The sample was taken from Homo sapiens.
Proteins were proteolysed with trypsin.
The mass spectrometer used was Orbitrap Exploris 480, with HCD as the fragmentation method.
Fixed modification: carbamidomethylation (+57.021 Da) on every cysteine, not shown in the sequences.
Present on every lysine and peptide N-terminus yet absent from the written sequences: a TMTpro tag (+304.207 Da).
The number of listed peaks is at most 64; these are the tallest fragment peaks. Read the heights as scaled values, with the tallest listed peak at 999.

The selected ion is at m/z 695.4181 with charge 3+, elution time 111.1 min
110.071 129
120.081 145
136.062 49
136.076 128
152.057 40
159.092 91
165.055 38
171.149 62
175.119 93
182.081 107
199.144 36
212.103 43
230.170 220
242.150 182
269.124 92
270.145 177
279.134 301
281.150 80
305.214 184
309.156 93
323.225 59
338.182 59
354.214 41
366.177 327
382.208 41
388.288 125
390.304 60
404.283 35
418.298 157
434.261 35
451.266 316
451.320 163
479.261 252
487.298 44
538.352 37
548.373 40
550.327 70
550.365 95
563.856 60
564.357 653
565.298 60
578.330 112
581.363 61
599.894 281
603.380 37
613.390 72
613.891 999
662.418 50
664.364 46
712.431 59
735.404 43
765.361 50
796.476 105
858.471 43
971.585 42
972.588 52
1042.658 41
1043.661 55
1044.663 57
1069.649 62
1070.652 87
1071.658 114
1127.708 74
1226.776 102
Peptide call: LYNKVPPNGLVVY (0.99)
Elemental formula: C87[13C]14H160N18[15N]4O24
Theoretical neutral mass: 2083.2327 Da
Precursor mass error: -0.1 ppm
Matched intensity: 50%
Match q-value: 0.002
Protein: Eukaryotic peptide chain release factor subunit 1 (ETF1, P62495)
Protein positions: 84-96
Observed mass: 2083.232 Da
Cleavage: one end was not made by the enzyme
Order not fixed by the main ion series: N3-K4, L10-V11
Annotated peaks:
613.891  b5++
564.357  b4++
366.177  PPNG internal
479.261  PPNGL internal
305.214  whole tag
418.298  b1
136.076  Y immonium
578.330  PPNGLV internal
182.081  y1
796.476  b9++
1226.776  b5
309.156  PPN internal
269.124  PNG internal
281.150  y2
1127.708  b4
550.327  y5
581.363  b2
390.304  a1
662.418  b6++
664.364  y6
858.471  y8
382.208  PNGL internal